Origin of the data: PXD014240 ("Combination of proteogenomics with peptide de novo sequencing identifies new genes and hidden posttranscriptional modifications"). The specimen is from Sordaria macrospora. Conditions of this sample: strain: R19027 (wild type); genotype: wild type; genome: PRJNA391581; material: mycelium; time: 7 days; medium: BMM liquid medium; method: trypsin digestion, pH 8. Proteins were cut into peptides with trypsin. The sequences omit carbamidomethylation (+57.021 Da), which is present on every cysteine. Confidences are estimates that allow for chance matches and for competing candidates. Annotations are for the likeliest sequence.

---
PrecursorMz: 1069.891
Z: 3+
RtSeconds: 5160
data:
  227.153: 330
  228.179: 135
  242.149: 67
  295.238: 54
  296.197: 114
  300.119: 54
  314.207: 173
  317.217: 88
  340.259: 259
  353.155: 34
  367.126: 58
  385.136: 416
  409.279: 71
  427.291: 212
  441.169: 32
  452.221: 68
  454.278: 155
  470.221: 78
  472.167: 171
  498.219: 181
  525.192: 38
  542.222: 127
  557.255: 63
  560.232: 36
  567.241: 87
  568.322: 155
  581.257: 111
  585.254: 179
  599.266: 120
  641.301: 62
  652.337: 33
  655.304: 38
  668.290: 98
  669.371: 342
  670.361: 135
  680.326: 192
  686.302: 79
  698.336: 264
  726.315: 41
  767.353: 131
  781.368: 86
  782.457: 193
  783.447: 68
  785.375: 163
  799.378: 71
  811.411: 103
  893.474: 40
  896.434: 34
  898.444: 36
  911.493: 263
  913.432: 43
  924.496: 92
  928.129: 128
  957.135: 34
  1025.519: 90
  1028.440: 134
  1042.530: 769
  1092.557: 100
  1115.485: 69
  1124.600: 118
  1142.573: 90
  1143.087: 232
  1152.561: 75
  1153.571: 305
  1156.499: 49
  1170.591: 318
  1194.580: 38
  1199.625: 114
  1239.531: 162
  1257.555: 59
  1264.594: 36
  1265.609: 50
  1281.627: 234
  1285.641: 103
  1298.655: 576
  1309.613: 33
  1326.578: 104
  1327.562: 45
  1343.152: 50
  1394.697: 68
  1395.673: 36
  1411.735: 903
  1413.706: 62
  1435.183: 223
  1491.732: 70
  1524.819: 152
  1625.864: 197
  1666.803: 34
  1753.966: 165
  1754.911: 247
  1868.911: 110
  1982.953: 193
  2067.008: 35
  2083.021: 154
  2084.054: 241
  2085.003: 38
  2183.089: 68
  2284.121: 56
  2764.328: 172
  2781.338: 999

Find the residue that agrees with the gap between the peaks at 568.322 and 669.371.
The spacing of 101.049 matches threonine (T), whose residue mass is 101.048.

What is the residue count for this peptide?
The peptide has 30 residues.

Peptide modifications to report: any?
No modifications to list.

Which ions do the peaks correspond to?
ion	m/z
y3	317.217
y4	454.278
y5	568.322
y6	669.371
y7	782.457
y8	911.493
y9	1042.530
y10	1170.591
y11	1298.655
y12	1411.735
y13	1524.819
y14	1625.864
y19	2084.054
y20	2183.089
y21	2284.121
y21++	1142.573
y26	2781.338
b3	340.259
b4	427.291
b8	811.411
b9	924.496
b11	1124.600
y6-NH3	652.337
y8-H2O	893.474
y9-NH3	1025.519
y10-H2O	1152.561
y10-NH3	1153.571
y11-NH3	1281.627
y12-NH3	1394.697
y19-NH3	2067.008
y26-NH3	2764.328
b4-H2O	409.279
b17-NH3	1666.803
int(LQ)	242.149
int(LIS-H2O)	296.197
int(SPD)	300.119
int(LIS)	314.207
int(TNH)	353.155
int(PDGD)	385.136
int(PDGDI)	498.219
int(PDGDIT)	599.266

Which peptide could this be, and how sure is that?
ILISPDGDITVTNDGATILQQMEITNHVAK, probability 0.99

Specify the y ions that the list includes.
y3, y4, y5, y6, y7, y8, y9, y10, y11, y12, y13, y14, y19, y20, y21 and y26.

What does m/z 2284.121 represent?
Peak m/z 2284.121 -> y21: the last 21 residues (TVTNDGATILQQMEITNHVAK), charge 1+.

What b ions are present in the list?
b3, b4, b8, b9 and b11.

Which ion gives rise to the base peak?
m/z 2781.338 is due to y26, that is, the last 26 residues (PDGDITVTNDGATILQQMEITNHVAK), charge 1+.